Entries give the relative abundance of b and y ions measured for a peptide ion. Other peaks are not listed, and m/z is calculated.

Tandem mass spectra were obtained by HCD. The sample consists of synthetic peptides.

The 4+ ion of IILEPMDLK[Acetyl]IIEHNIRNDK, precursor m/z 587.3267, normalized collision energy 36
147.113/21.0 = y1
227.175/100.0 = b2
262.140/4.0 = y2
340.259/11.0 = b3
376.183/4.0 = y3
448.738/25.0 = y7^2+
469.302/6.0 = b4
513.260/17.0 = y8^2+
532.284/17.0 = y4
569.802/40.0 = y9^2+
626.344/40.0 = y10^2+
626.668/49.0 = y15^3+
645.368/15.0 = y5
711.397/52.0 = y11^2+
759.411/40.0 = y6
767.939/37.0 = y12^2+
825.452/77.0 = y13^2+
890.972/48.0 = y14^2+
896.470/60.0 = y7
939.499/66.0 = y15^2+
1025.512/38.0 = y8
1138.596/44.0 = y9
1251.680/30.0 = y10
1421.786/11.0 = y11

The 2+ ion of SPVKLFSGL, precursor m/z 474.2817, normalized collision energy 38
132.102/100.0 = y1
185.092/51.0 = b2
189.123/72.0 = y2
276.155/20.0 = y3
284.160/26.0 = b3
336.708/3.0 = b6^2+
412.255/15.0 = b4
423.224/10.0 = y4
430.766/16.0 = y8^2+
525.340/21.0 = b5
536.308/5.0 = y5
664.403/46.0 = y6
672.408/11.0 = b6
759.440/3.0 = b7
763.471/29.0 = y7
816.461/5.0 = b8
860.524/2.0 = y8

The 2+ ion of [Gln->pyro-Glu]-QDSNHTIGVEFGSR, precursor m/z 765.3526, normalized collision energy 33
175.119/10.0 = y1
262.151/2.0 = y2
314.098/1.0 = b3
319.172/10.0 = y3
428.141/1.0 = b4
466.241/28.0 = y4
551.786/13.0 = y10^2+
565.200/38.0 = b5
595.283/23.0 = y5
608.807/2.0 = y11^2+
652.323/4.0 = y12^2+
666.248/32.0 = b6
694.352/9.0 = y6
751.373/100.0 = y7
779.332/9.0 = b7
836.353/7.0 = b8
864.457/59.0 = y8
935.422/5.0 = b9
965.505/60.0 = y9
1064.464/4.0 = b10
1102.564/6.0 = y10

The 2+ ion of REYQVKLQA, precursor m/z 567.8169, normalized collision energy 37
218.114/26.0 = y2
286.151/7.0 = b2
289.140/9.0 = b4^2+
331.198/7.0 = y3
402.722/2.0 = b6^2+
449.214/12.0 = b3
459.264/68.0 = b7^2+
523.293/9.0 = b8^2+
577.273/58.0 = b4
676.341/100.0 = b5
804.436/68.0 = b6
917.520/16.0 = b7

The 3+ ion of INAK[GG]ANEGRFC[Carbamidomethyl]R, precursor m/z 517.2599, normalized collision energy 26
228.134/16.0 = b2
299.171/4.0 = b3
348.174/6.0 = y5^2+
469.717/4.0 = y7^2+
505.235/26.0 = y8^2+
541.309/2.0 = b4
626.304/24.0 = y9^2+
661.823/100.0 = y10^2+
718.844/80.0 = y11^2+

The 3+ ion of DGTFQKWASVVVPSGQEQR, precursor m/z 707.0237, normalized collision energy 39
173.056/1.0 = b2
175.119/22.0 = y1
274.103/8.0 = b3
303.178/15.0 = y2
401.196/18.0 = y7^2+
421.172/2.0 = b4
432.220/3.0 = y3
511.241/2.0 = b9^2+
549.230/5.0 = b5
560.279/2.0 = y4
617.300/11.0 = y5
677.325/4.0 = b6
704.332/25.0 = y6
801.385/100.0 = y7
844.426/2.0 = b16^2+
863.405/6.0 = b7
900.453/12.0 = y8
934.442/5.0 = b8
999.522/5.0 = y9
1021.474/8.0 = b9
1120.542/6.0 = b10
1219.611/1.0 = b11